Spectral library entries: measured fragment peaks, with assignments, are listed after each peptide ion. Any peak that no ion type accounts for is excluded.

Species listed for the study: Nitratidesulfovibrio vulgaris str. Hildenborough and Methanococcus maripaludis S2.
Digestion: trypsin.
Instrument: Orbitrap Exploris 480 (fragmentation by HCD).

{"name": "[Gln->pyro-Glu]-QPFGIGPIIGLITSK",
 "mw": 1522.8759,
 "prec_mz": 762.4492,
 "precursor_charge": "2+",
 "peak_list": [[120.081, 191, "imm F"], [129.102, 44, "y1-H2O"], [147.113, 17, "y1"], [181.097, 17, "a2"], [205.098, 96, "int FG"], [209.093, 29, "b2"], [234.146, 32, "y2"], [268.167, 31, "int IGP"], [284.197, 15, "int IIG"], [328.166, 136, "a3"], [335.193, 98, "y3"], [356.161, 145, "b3"], [381.250, 33, "int IGPI"], [385.188, 87, "a4"], [413.183, 548, "b4"], [448.278, 82, "y4"], [471.306, 20, "y9^2"], [494.334, 32, "int PIIGL"], [498.271, 312, "a5"], [526.268, 103, "b5"], [555.290, 15, "a6"], [561.363, 28, "y5"], [583.288, 87, "b6"], [607.415, 23, "int PIIGLI"], [618.383, 203, "y6"], [731.472, 144, "y7"], [753.932, 16, "prec-NH3^2"], [844.546, 17, "y8"], [941.606, 250, "y9"], [980.616, 38, "y10-H2O"], [998.627, 1000, "y10"], [1111.711, 33, "y11"], [1168.732, 18, "y12"]]}
Reliability: 99%

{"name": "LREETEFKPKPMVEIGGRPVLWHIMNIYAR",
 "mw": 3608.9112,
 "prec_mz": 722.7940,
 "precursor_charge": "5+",
 "peak_list": [[110.072, 653, "imm H"], [120.081, 111, "imm F"], [159.092, 159, "imm W"], [175.120, 92, "y1"], [226.156, 367, "int KP"], [409.221, 117, "y3"], [509.273, 179, "y8^2"], [522.307, 87, "y4"], [565.800, 82, "b9^2"], [629.846, 340, "b10^2"], [632.689, 214, "y16^3"], [636.349, 420, "y5"], [719.391, 161, "prec-NH3^5"], [719.590, 311, "prec-NH3^5 iso1"], [719.789, 232, "prec-NH3^5 iso2"], [719.993, 173, "prec-NH3^5 iso3"], [758.372, 390, "b6"], [767.391, 1000, "y6"], [784.760, 708, "y20^3"], [803.119, 274, "b21^3"], [827.467, 104, "y21^3"], [857.948, 222, "b14^2"], [859.810, 281, "y22^3"], [865.143, 733, "b22^3"], [880.476, 463, "y7"], [891.980, 106, "y15^2"], [905.445, 436, "b7"], [910.825, 282, "b23^3"], [948.529, 98, "y16^2"], [1013.054, 114, "y17^2"], [1033.536, 449, "b8"], [1062.591, 117, "y18^2"], [1176.632, 290, "y20^2"]]}
Reliability: 99%

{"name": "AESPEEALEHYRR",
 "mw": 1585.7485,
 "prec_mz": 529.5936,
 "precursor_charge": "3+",
 "peak_list": [[102.055, 110, "imm E"], [157.097, 47, "int SP-CO"], [167.082, 16, "int SP-H2O"], [173.093, 394, "a2"], [175.120, 125, "y1"], [185.093, 38, "int SP"], [199.109, 20, "int PE-CO"], [201.088, 363, "b2"], [217.082, 12, "int ES"], [227.102, 37, "int PE"], [288.121, 43, "b3"], [296.125, 30, "int ESP-H2O"], [314.137, 13, "int ESP"], [316.176, 41, "y4^2"], [356.147, 25, "int PEE"], [380.699, 13, "y5^2"], [433.888, 401, "y10^3"], [437.240, 25, "y6^2"], [462.898, 46, "y11^3"], [463.232, 50, "y11^3 iso1"], [472.759, 143, "y7^2"], [514.216, 13, "b5"], [537.280, 283, "y8^2"], [592.796, 54, "y9-H2O^2"], [601.802, 321, "y9^2"], [614.321, 24, "y4-NH3"], [631.351, 98, "y4"], [641.324, 17, "y10-H2O^2"], [641.815, 77, "y10-NH3^2"], [650.328, 708, "y10^2"], [684.837, 50, "y11-H2O^2"], [685.334, 94, "y11-NH3^2"], [693.844, 1000, "y11^2"], [743.367, 26, "y5-NH3"], [749.358, 67, "y12-H2O^2"], [758.367, 90, "y12^2"], [856.450, 22, "y6-NH3"], [927.489, 17, "y7-NH3"], [1056.521, 12, "y8-NH3"]]}
Reliability: 99%

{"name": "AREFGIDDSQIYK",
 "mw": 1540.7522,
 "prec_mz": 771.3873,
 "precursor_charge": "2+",
 "peak_list": [[101.071, 103, "imm Q"], [120.081, 160, "imm F"], [129.103, 1000, "y1-H2O"], [130.087, 136, "y1-NH3"], [136.076, 289, "imm Y"], [147.113, 355, "y1"], [198.088, 129, "int SQ-H2O"], [211.120, 60, "b2-NH3"], [216.099, 78, "int SQ"], [292.166, 75, "y2-H2O"], [310.177, 537, "y2"], [423.262, 109, "y3"], [496.231, 85, "b9^2"], [560.255, 108, "b10^2"], [638.352, 167, "y5"], [674.366, 110, "b6"], [753.383, 123, "y6"], [762.389, 131, "prec-H2O^2"], [762.881, 161, "prec-NH3^2"], [789.393, 219, "b7"], [868.409, 60, "y7"], [904.418, 360, "b8"], [991.454, 114, "b9"], [1038.517, 71, "y9"], [1091.514, 107, "a10"], [1119.510, 660, "b10"], [1204.601, 323, "a11"], [1232.595, 555, "b11"], [1395.656, 210, "b12"]]}
Reliability: 99%

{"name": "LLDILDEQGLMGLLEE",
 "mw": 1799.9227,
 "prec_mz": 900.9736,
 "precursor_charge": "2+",
 "peak_list": [[104.053, 126, "imm M"], [130.050, 79, "y1-H2O"], [148.061, 146, "y1"], [189.070, 53, "int MG"], [199.181, 162, "a2"], [201.124, 64, "int LD-CO"], [215.140, 172, "int LE-CO"], [227.176, 167, "b2"], [229.119, 55, "int LD"], [243.134, 493, "int LE"], [259.093, 1000, "y2-H2O"], [277.104, 268, "y2"], [284.197, 101, "int GLL"], [302.154, 126, "int GLM"], [342.203, 476, "b3"], [372.178, 91, "y3-H2O"], [390.188, 246, "y3"], [415.237, 56, "int LMGL"], [427.294, 124, "a4"], [455.288, 254, "b4"], [568.370, 112, "b5"], [683.399, 69, "b6"], [691.334, 90, "y6"], [812.440, 62, "b7"], [940.497, 113, "b8"], [979.506, 85, "b9-H2O"], [997.523, 400, "b9"], [1082.606, 58, "a10"], [1092.594, 95, "b10-H2O"], [1093.584, 61, "b10-NH3"], [1110.601, 290, "b10"], [1241.647, 72, "b11"], [1280.663, 102, "b12-H2O"], [1298.669, 390, "b12"], [1411.754, 57, "b13"]]}
Reliability: 99%